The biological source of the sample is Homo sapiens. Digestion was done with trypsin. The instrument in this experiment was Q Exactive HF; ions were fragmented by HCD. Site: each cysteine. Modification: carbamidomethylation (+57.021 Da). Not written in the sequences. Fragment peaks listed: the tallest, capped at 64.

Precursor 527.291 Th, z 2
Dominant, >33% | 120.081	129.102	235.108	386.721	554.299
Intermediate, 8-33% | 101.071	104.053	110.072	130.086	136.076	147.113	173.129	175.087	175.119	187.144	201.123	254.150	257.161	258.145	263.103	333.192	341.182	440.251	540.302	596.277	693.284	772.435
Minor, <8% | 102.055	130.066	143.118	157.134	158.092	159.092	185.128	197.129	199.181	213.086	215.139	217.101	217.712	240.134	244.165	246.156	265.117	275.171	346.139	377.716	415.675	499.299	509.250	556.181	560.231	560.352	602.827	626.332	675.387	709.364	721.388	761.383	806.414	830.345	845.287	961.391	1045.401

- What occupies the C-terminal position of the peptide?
  Lysine, K.

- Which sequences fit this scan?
  (pyro)-QAVPDKVWK
Match confidence: confident
Competing matches: none found

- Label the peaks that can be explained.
  y1-H2O+	129.102
y6++	386.721
y6+	772.435
y1+	147.113
y1-NH3+	130.086
y2+	333.192
Imm-Q	101.071
a3+	254.150
y6-H2O++	377.716
b3-NH3+	265.117
y5+	675.387
y4+	560.352
Imm-W	159.092
b7+	721.388
Likely also present: REEAPSLRPAPPPISGGGYR (4+), giving y1+ 175.119, y5+ 509.250, y6+ 596.277, y7+ 709.364, y8+ 806.414